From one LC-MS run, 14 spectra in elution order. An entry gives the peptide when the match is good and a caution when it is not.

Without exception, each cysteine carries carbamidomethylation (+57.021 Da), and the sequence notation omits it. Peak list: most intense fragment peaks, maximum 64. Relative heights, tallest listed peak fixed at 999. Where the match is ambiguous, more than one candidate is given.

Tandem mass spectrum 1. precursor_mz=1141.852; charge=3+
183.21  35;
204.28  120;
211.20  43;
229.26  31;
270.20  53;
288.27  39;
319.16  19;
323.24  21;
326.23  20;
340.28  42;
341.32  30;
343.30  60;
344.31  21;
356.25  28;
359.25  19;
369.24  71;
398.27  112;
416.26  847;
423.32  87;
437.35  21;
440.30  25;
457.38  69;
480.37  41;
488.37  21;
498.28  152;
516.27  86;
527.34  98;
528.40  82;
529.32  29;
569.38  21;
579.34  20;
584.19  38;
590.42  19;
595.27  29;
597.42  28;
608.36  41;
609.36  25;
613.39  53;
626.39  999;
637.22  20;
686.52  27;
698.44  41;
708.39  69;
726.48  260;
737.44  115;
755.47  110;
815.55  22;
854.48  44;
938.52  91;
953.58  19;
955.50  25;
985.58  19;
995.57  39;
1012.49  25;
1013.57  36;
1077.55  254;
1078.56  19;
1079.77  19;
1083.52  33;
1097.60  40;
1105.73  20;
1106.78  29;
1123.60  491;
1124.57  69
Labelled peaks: no assignments
Candidate peptides: no confident match

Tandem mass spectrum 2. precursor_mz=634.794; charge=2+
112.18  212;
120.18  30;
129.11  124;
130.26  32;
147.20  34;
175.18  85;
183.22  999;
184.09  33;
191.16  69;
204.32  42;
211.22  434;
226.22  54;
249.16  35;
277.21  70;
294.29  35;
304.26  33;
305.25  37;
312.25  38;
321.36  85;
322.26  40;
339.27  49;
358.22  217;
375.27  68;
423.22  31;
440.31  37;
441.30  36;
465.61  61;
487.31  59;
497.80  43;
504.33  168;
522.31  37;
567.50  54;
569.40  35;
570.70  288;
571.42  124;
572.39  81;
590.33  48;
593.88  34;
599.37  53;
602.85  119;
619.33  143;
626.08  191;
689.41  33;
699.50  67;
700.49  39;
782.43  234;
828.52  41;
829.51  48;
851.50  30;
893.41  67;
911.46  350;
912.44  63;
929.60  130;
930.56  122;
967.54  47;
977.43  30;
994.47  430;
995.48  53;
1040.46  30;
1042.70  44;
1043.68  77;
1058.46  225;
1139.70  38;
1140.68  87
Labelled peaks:
175.18: y(1)
375.27: y(3)
504.33: y(4)
619.33: y(5)
782.43: y(6)
911.46: y(7)
1058.46: y(8)
211.22: b(2)
358.22: b(3)
893.41: y(7)-H2O
1040.46: y(8)-H2O
183.22: a(2)
626.08: precursor-H2O(2+)
912.44: y(7) isotope
Candidate peptides:
1. [+26.0157]-ALM[+15.9949]EYDESLR | 0.80
2. something else | 0.20

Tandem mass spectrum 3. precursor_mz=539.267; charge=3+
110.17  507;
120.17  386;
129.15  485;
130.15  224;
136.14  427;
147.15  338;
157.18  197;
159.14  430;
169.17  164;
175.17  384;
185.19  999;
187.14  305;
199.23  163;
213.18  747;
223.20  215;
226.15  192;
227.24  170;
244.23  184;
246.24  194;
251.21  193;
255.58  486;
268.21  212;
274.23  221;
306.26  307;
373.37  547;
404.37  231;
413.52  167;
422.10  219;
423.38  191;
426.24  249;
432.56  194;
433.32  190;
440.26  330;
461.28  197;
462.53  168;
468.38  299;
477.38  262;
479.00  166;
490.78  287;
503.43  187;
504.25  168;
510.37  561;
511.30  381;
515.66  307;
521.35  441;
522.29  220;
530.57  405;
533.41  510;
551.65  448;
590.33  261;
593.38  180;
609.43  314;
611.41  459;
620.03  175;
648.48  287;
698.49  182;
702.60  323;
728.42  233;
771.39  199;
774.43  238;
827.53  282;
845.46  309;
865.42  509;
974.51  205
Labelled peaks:
175.17: y(1)
274.23: y(2)
373.37: y(3)
187.14: y(3)(2+)
510.37: y(4)
611.41: y(5)
306.26: y(5)(2+)
774.43: y(6)
845.46: y(7)
423.38: y(7)(2+)
974.51: y(8)
551.65: y(9)(2+)
609.43: y(10)(2+)
702.60: y(11)(2+)
213.18: b(2)
771.39: b(6)
503.43: b(8)(2+)
157.18: y(1)-H2O
593.38: y(5)-H2O
827.53: y(7)-H2O
185.19: a(2)
533.41: precursor-H2O(3+)
110.17: H immonium
136.14: Y immonium
159.14: W immonium
Candidate peptides:
1. [+26.0157]-ADWDKEAYTHVVR | 0.80
2. something else | 0.20

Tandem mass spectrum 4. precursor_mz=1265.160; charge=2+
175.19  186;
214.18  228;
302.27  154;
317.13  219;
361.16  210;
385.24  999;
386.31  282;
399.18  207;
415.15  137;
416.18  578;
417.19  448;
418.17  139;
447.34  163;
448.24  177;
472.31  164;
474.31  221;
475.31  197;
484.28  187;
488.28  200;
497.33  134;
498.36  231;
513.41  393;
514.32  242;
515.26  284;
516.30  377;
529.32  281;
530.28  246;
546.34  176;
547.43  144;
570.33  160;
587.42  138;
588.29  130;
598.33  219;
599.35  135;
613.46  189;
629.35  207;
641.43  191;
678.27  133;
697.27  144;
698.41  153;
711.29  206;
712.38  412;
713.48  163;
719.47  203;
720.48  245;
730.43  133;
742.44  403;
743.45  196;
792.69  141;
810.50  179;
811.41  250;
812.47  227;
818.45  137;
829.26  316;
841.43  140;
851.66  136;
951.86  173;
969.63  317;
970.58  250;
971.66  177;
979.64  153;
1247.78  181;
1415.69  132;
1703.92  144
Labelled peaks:
175.19: y(1)
385.24: y(3)
513.41: y(4)
641.43: y(5)
742.44: y(6)
841.43: y(7)
969.63: y(8)
302.27: b(3)
516.30: b(5)
629.35: b(6)
730.43: b(7)
698.41: y(12)-H2O(2+)
399.18: b(4)-H2O
498.36: b(5)-H2O
712.38: b(7)-H2O
811.41: b(8)-H2O
488.28: a(5)
386.31: y(3) isotope
713.48: b(7)-H2O isotope
743.45: y(6) isotope
970.58: y(8) isotope
Candidate peptides:
1. VN[+0.9840]SDVLTVSTVNSQDQVTQKPLR | 0.70
2. something else | 0.30

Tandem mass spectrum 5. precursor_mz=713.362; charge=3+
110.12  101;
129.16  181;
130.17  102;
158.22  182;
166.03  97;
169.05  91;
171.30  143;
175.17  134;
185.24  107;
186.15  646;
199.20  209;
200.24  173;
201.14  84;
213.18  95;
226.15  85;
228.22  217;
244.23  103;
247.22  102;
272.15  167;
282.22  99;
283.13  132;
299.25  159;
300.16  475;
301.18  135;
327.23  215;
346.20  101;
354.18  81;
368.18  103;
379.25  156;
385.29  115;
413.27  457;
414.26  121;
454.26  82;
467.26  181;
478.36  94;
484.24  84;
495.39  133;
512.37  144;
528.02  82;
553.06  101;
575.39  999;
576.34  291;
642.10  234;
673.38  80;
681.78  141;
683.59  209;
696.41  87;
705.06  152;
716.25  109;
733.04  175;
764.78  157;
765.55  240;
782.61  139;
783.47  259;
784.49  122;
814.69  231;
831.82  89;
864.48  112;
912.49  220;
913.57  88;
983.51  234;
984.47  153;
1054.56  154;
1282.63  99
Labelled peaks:
175.17: y(1)
379.25: y(3)
478.36: y(4)
575.39: y(5)
783.47: y(7)
983.51: y(9)
1054.56: y(10)
528.02: y(10)(2+)
186.15: b(2)
300.16: b(3)
413.27: b(4)
782.61: b(16)(2+)
169.05: b(2)-NH3
282.22: b(3)-H2O
283.13: b(3)-NH3
705.06: b(15)-H2O(2+)
272.15: a(3)
385.29: a(4)
158.22: a(2) or y(1)-NH3
912.49: y(8) or b(9)
110.12: H immonium
414.26: b(4) isotope
576.34: y(5) isotope
784.49: y(7) isotope
984.47: y(9) isotope
Candidate peptides:
1. NANLIVVMGGN[+0.9840]AAEAHPVGFR | 0.40
2. NAN[+0.9840]LIVVMGGNAAEAHPVGFR | 0.15
3. something else | 0.45

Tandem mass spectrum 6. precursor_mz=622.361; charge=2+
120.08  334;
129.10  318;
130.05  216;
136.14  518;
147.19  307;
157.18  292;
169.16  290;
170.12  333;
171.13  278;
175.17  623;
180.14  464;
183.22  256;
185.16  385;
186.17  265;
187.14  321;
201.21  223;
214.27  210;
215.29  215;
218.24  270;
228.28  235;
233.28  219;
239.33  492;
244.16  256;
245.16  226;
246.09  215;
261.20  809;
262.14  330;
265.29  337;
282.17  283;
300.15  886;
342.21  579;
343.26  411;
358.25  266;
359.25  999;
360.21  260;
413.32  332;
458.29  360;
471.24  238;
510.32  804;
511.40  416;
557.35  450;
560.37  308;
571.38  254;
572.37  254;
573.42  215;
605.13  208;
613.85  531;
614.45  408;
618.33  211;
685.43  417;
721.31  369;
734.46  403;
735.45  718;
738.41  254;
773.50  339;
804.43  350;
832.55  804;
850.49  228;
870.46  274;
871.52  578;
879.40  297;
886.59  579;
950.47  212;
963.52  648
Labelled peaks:
175.17: y(1)
359.25: y(3)
571.38: y(5)
734.46: y(6)
282.17: b(2)
510.32: b(4)
157.18: y(1)-H2O
244.16: y(2)-H2O
265.29: b(2)-NH3
136.14: Y immonium
360.21: y(3) isotope
Candidate peptides:
1. [+26.0157]-VRLDYVIPSR | 0.80
2. something else | 0.20

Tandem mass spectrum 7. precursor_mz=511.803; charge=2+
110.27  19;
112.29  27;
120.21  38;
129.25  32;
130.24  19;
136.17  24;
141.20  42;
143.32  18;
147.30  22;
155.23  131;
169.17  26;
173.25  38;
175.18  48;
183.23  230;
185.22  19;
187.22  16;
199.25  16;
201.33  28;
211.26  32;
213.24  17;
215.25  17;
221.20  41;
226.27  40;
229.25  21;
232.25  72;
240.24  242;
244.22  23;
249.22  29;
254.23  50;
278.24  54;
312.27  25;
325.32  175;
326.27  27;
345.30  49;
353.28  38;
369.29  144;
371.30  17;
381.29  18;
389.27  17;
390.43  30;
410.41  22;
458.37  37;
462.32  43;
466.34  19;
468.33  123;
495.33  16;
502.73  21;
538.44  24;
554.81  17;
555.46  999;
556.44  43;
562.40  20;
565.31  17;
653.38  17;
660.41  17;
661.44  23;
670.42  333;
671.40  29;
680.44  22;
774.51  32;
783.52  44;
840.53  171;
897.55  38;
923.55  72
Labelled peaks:
175.18: y(1)
232.25: y(2)
345.30: y(3)
458.37: y(4)
555.46: y(5)
278.24: y(5)(2+)
670.42: y(6)
783.52: y(7)
840.53: y(8)
897.55: y(9)
183.23: b(2)
240.24: b(3)
353.28: b(4)
468.33: b(5)
565.31: b(6)
538.44: y(5)-NH3
155.23: a(2)
325.32: a(4)
556.44: y(5) isotope
671.40: y(6) isotope
Candidate peptides:
1. [+26.0157]-VGGIDPLIGR | 0.70
2. something else | 0.30

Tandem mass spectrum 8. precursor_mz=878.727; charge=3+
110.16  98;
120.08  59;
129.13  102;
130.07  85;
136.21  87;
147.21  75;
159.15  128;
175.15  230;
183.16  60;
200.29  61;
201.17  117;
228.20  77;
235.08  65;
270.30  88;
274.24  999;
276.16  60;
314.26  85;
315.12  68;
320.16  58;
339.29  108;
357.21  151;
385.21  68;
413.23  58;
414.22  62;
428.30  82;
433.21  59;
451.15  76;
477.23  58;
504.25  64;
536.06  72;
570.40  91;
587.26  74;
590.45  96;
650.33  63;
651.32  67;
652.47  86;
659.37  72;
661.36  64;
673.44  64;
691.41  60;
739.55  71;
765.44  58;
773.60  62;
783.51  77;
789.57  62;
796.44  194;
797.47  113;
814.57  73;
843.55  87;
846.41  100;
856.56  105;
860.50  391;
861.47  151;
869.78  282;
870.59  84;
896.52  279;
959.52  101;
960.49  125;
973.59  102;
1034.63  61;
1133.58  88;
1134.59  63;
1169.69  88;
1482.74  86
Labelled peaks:
175.15: y(1)
276.16: y(2)
652.47: y(6)
796.44: y(8)
959.52: y(9)
1133.58: y(11)
357.21: b(3)
339.29: b(3)-H2O
673.44: b(6)-NH3
1482.74: b(13)-NH3
201.17: a(2)
428.30: a(4)
110.16: H immonium
120.08: F immonium
136.21: Y immonium
797.47: y(8) isotope
1134.59: y(11) isotope
Candidate peptides:
1. EVQVPHEVDFM[+15.9949]TASSYGSGMSTTR with an M+2 precursor | 0.90

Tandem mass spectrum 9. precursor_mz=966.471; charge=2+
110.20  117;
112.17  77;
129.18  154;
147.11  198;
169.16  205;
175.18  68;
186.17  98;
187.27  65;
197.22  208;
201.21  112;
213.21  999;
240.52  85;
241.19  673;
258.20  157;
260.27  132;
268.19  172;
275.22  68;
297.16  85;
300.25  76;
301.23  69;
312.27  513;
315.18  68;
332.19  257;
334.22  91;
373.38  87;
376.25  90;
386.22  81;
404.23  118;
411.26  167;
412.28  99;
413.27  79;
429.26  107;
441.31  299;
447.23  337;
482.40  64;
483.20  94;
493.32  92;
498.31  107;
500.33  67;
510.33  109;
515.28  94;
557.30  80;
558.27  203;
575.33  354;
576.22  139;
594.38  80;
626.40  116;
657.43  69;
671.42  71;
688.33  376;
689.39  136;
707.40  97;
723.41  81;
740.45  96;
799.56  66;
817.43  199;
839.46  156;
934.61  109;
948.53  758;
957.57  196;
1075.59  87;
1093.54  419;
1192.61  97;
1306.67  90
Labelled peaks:
147.11: y(1)
275.22: y(2)
332.19: y(3)
447.23: y(4)
575.33: y(5)
688.33: y(6)
817.43: y(7)
1093.54: y(9)
1192.61: y(10)
1306.67: y(11)
241.19: b(2)
312.27: b(3)
441.31: b(4)
498.31: b(5)
626.40: b(6)
740.45: b(7)
839.46: b(8)
258.20: y(2)-NH3
315.18: y(3)-NH3
429.26: y(4)-H2O
557.30: y(5)-H2O
558.27: y(5)-NH3
671.42: y(6)-NH3
723.41: b(7)-NH3
213.21: a(2)
957.57: precursor-H2O(2+)
576.22: y(5) isotope
689.39: y(6) isotope
Candidate peptides:
1. [+26.0157]-TLAEGQNVEFEIQDGQK | 0.90

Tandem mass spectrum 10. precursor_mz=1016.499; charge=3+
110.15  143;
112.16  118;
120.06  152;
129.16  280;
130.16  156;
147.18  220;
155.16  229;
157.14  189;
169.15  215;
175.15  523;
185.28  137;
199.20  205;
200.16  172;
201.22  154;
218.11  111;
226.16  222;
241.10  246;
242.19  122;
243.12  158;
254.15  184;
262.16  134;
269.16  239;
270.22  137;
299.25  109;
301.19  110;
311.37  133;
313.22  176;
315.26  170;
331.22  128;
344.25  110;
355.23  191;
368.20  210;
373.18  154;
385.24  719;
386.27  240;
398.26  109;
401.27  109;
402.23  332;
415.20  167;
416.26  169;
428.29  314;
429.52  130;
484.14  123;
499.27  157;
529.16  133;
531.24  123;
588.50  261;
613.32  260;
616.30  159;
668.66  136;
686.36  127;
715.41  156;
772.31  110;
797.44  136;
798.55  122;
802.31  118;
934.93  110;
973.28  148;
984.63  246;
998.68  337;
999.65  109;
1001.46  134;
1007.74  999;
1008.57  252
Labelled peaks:
175.15: y(1)
797.44: y(8)
416.26: b(3)
529.16: b(4)
157.14: y(1)-H2O
254.15: y(2)-H2O
368.20: y(4)-H2O
398.26: b(3)-H2O
129.16: a(1)
Candidate peptides:
1. RQMLPSDLKATMENIATDM[+15.9949]SEKPGGGPR with an M+1 precursor | 0.20
2. RQMLPSDLKATM[+15.9949]ENIATDMSEKPGGGPR with an M+1 precursor | 0.10
3. something else | 0.70

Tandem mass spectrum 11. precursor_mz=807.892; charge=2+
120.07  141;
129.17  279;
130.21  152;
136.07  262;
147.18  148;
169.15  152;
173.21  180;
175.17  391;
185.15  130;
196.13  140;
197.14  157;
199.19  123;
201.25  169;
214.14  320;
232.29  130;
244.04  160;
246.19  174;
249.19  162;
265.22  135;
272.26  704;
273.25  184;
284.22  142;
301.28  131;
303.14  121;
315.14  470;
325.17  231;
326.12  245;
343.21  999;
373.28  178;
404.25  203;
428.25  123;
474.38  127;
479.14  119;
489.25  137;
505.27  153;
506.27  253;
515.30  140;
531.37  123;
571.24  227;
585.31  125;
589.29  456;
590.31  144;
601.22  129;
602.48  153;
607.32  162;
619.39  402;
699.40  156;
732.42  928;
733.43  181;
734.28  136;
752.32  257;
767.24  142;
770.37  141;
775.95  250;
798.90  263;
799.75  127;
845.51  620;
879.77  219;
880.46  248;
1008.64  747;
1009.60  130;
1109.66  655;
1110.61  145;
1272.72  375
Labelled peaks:
175.17: y(1)
232.29: y(2)
303.14: y(3)
404.25: y(4)
505.27: y(5)
619.39: y(6)
732.42: y(7)
845.51: y(8)
1008.64: y(9)
1109.66: y(10)
1272.72: y(11)
214.14: b(2)
343.21: b(3)
506.27: b(4)
607.32: b(5)
770.37: b(6)
196.13: b(2)-H2O
197.14: b(2)-NH3
325.17: b(3)-H2O
326.12: b(3)-NH3
489.25: b(4)-NH3
589.29: b(5)-H2O
752.32: b(6)-H2O
129.17: a(1)
315.14: a(3)
798.90: precursor-H2O(2+)
136.07: Y immonium
733.43: y(7) isotope
1009.60: y(9) isotope
Candidate peptides:
1. [+42.0106]-NGEYTYIINTTAGR | 0.60
2. something else | 0.40

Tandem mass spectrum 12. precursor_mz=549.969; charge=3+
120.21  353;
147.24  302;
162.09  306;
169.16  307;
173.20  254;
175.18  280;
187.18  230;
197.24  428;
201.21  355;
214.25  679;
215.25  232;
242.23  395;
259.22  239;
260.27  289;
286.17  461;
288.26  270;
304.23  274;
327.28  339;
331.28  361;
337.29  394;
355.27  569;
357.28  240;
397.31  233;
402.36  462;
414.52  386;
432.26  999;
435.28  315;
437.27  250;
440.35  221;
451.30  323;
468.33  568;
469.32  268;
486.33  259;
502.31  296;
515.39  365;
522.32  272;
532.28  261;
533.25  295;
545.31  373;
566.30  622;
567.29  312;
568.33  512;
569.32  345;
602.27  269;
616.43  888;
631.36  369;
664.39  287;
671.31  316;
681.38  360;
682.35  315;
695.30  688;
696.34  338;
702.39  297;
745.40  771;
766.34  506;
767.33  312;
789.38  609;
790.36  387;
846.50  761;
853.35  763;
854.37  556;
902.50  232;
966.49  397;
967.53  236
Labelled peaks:
147.24: y(1)
260.27: y(2)
331.28: y(3)
402.36: y(4)
515.39: y(5)
616.43: y(6)
745.40: y(7)
846.50: y(8)
304.23: b(2)
432.26: b(3)
545.31: b(4)
602.27: b(5)
242.23: y(2)-H2O
286.17: b(2)-H2O
671.31: b(6)-H2O
162.09: a(1)
120.21: F immonium
Candidate peptides:
1. [+42.0106]-FNQIGSLTETLAAIK | 0.90

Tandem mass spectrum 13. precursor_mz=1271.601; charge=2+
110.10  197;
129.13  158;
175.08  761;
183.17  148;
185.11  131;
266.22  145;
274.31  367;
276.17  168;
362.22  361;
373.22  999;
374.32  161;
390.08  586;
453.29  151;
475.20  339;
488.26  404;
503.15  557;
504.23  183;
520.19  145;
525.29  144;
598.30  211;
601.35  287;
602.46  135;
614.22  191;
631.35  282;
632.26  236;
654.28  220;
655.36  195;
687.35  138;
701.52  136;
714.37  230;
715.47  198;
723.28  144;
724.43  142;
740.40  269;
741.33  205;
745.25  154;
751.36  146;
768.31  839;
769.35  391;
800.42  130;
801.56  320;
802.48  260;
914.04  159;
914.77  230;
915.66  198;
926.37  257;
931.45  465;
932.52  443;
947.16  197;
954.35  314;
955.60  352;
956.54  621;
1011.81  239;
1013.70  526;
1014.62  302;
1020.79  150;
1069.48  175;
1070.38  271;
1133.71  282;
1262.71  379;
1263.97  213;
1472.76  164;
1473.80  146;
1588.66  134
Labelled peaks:
175.08: y(1)
274.31: y(2)
373.22: y(3)
488.26: y(4)
601.35: y(5)
714.37: y(6)
801.56: y(7)
1013.70: y(9)
687.35: y(12)(2+)
1473.80: y(13)
1588.66: y(14)
956.54: y(16)(2+)
1020.79: y(17)(2+)
276.17: b(2)
390.08: b(3)
503.15: b(4)
631.35: b(5)
768.31: b(6)
954.35: b(7)
1069.48: b(8)
614.22: b(5)-NH3
751.36: b(6)-NH3
362.22: a(3)
475.20: a(4)
740.40: a(6)
926.37: a(7)
1262.71: precursor-H2O(2+)
110.10: H immonium
374.32: y(3) isotope
504.23: b(4) isotope
602.46: y(5) isotope
769.35: b(6) isotope
1014.62: y(9) isotope
Candidate peptides:
1. CDNLQHWDTEN[+0.9840]DVLSLLDVVR | 0.55
2. CDNLQHWDTENDVLSLLDVVR with an M+1 precursor | 0.30
3. something else | 0.15

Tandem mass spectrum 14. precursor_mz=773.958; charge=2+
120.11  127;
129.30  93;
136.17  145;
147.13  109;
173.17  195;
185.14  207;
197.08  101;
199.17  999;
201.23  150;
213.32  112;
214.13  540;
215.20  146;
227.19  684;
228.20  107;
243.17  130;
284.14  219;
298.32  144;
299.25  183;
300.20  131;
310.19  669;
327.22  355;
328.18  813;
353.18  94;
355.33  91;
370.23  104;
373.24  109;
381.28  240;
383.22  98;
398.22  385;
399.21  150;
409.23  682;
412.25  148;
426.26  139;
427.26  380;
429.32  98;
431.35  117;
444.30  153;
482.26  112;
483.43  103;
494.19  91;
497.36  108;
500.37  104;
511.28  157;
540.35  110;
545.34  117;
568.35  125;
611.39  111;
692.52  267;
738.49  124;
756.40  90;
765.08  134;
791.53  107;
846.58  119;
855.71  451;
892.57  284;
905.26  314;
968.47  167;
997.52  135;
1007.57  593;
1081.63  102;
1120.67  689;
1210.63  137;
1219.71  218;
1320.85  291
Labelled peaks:
147.13: y(1)
373.24: y(3)
444.30: y(4)
545.34: y(5)
692.52: y(6)
791.53: y(7)
892.57: y(8)
1007.57: y(9)
1120.67: y(10)
1219.71: y(11)
1320.85: y(12)
227.19: b(2)
328.18: b(3)
427.26: b(4)
540.35: b(5)
756.40: b(7)
243.17: y(2)-NH3
355.33: y(3)-H2O
426.26: y(4)-H2O
310.19: b(3)-H2O
409.23: b(4)-H2O
738.49: b(7)-H2O
199.17: a(2)
765.08: precursor-H2O(2+)
120.11: F immonium
Candidate peptides:
1. [+26.0157]-SLTVLDTVFTALLK | 0.85
2. something else | 0.15

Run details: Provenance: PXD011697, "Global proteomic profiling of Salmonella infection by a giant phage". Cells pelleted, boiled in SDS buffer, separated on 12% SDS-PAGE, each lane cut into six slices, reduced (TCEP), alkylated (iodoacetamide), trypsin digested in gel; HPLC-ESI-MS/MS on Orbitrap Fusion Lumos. Recorded for this sample: organism: Salmonella enterica serovar Typhimurium; material: cells; medium: M9CA medium with glucose. The digesting enzyme was trypsin. Tandem mass spectra were obtained on Orbitrap Fusion Lumos. Fragment masses are of low resolution, good to about 0.5 m/z.